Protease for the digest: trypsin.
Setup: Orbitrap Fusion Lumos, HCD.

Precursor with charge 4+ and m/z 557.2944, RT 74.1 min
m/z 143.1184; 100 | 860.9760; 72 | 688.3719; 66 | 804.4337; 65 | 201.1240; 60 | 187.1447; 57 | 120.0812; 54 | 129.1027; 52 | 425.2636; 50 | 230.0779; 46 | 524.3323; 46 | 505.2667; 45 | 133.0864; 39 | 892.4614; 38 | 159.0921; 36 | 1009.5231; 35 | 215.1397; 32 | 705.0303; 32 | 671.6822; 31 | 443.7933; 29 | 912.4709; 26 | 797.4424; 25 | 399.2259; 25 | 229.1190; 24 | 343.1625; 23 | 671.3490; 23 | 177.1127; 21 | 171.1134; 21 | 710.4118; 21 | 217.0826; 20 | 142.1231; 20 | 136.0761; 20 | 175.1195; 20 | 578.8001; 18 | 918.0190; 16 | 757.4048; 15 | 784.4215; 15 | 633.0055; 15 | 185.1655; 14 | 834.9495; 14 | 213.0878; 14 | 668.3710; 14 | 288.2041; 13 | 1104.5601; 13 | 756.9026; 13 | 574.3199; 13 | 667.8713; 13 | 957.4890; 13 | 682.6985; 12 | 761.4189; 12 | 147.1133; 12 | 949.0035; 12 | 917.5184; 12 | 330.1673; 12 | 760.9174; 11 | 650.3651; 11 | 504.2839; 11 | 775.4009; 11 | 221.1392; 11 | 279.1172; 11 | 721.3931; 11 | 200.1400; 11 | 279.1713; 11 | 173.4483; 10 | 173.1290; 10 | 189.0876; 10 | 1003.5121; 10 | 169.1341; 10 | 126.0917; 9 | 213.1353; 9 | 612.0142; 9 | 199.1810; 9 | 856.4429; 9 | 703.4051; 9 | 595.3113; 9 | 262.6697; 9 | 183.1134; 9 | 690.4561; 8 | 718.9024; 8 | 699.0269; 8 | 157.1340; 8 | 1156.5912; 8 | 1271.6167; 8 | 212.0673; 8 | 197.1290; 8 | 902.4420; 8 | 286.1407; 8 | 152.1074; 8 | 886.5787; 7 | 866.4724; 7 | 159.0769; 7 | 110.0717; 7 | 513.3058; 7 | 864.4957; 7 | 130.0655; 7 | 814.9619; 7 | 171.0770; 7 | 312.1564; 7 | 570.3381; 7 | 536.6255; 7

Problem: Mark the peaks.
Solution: 175.12 [y1 +R], 288.20 [y2 +L], 425.26 [y3 +H], 213.14 [y3²⁺], 524.33 [y4 +V], 262.67 [y4²⁺], 710.41 [y5 +W], 797.44 [y6 +S], 399.23 [y6²⁺], 912.47 [y7 +D], 1009.52 [y8 +P], 505.27 [y8²⁺], 1156.59 [y9 +F], 578.80 [y9²⁺], 1271.62 [y10 +D], 756.90 [y12²⁺ +KI], 834.95 [y14²⁺ +GV], 892.46 [y15²⁺ +D], 595.31 [y15³⁺], 949.00 [y16²⁺ +I], 633.01 [y16³⁺], 671.35 [y17³⁺ +D], 705.03 [y18³⁺ +T], 215.14 [b2 +IT], 330.17 [b3 +D], 197.13 [b2-H2O], 312.16 [b3-H2O], 187.14 [a2], 286.14 [internal IDG], 504.28 [internal KIDF], 110.07 [imm. H], 120.08 [imm. F], 159.09 [imm. W], 671.68 [y17³⁺+i], 757.40 [y12²⁺+i]

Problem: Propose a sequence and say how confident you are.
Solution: ITDIDGVKIDFPDSWVHLR, 99%

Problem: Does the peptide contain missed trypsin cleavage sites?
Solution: 1 missed, following K8.

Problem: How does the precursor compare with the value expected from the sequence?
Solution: Calculation gives m/z 557.2943, hence an error of +0.2 ppm.